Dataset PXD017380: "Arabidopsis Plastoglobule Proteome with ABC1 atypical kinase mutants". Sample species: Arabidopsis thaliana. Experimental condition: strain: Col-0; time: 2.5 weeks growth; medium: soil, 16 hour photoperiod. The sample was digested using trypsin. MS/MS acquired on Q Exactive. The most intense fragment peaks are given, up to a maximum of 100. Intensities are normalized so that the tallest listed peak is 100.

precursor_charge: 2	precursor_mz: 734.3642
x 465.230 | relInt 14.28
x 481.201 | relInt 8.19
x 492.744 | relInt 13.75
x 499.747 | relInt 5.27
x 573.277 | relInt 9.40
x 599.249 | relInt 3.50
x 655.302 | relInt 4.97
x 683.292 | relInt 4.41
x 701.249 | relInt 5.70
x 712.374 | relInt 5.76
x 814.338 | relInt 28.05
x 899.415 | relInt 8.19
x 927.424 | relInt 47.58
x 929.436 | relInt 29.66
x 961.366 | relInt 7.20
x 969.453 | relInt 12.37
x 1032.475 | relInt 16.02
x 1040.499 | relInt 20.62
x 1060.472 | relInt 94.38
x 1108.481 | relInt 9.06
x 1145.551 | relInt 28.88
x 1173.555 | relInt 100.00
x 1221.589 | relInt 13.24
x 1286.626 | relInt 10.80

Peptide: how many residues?
13 amino acid residues.

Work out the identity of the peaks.
1108.481: y10, 1221.589: y11, 712.374: b7, 929.436: b9, 1060.472: b10, 1173.555: b11, 1286.626: b12, 1032.475: a10

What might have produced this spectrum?
- FVLSAGHGC(cam)MLLY | 99%

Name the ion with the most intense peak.
The identity of the m/z 1173.555 peak is b11: the first 11 residues (FVLSAGHGCML), charge 1+.

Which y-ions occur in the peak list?
y10 and y11.

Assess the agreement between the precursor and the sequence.
The theoretical value, m/z 734.3598, yields a relative error of +6.0 ppm.